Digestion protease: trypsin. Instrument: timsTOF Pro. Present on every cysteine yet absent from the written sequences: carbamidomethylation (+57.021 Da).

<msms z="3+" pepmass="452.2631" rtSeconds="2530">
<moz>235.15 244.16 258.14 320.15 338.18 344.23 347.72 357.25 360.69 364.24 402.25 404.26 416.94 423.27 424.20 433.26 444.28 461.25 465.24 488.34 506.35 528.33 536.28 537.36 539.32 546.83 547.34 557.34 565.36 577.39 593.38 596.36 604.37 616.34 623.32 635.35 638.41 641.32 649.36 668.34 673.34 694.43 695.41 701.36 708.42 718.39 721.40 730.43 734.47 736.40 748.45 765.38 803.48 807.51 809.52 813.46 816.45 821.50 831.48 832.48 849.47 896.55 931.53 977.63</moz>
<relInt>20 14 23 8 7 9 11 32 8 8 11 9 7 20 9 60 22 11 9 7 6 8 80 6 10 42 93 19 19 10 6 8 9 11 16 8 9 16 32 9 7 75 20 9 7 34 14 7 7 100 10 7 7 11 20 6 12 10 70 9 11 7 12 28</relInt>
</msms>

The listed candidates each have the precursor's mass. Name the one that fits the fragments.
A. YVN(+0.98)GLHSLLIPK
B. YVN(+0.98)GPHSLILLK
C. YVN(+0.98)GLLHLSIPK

Which one? C, YVN(+0.98)GLLHLSIPK. Matches (b and y ions) = 7 for A, 3 for B and 10 for C.

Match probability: 0.98
Interpreted peaks:
244.16,y2
357.25,y3
444.28,y4
694.43,y6
347.72,y6 2+
807.51,y7
404.26,y7 2+
977.63,y9
546.83,y10 2+
596.36,y11 2+
235.15,a2
338.18,int(HLS)
364.24,int(LLH)